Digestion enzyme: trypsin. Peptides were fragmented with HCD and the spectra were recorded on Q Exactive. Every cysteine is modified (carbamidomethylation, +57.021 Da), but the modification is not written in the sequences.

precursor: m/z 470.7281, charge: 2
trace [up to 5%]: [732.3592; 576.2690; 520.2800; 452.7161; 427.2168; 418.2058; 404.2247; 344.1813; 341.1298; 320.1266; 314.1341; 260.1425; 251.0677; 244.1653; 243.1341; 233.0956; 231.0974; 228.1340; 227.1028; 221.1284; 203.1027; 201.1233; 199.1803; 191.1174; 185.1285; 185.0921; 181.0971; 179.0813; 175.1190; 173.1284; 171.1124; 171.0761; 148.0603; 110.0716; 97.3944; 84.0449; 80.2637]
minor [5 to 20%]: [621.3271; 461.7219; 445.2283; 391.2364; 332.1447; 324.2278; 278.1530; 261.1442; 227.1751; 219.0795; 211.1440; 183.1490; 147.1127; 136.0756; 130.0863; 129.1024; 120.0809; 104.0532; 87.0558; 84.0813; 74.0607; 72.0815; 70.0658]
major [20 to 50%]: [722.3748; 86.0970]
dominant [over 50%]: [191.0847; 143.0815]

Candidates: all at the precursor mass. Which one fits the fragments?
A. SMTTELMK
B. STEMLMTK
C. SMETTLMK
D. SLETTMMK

The answer is A, SMTTELMK.

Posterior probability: 0.99
Assignments: 74.0607 [imm(T)], 84.0449 [imm(E-H2O)], 84.0813 [imm(K-NH3)], 86.0970 [imm(L/I)], 104.0532 [imm(M)], 129.1024 [y1-H2O], 130.0863 [y1-NH3], 147.1127 [y1], 185.0921 [internal TT-H2O], 191.0847 [a2], 203.1027 [internal TT], 219.0795 [b2], 231.0974 [internal TE], 233.0956 [internal MT], 243.1341 [internal EL], 260.1425 [y2-H2O], 278.1530 [y2], 314.1341 [internal TTE-H2O], 320.1266 [b3], 332.1447 [internal TTE], 344.1813 [internal TEL], 391.2364 [y3], 418.2058 [y7-H2O 2+], 445.2283 [internal TTEL], 461.7219 [parent-H2O 2+], 520.2800 [y4], 621.3271 [y5], 722.3748 [y6]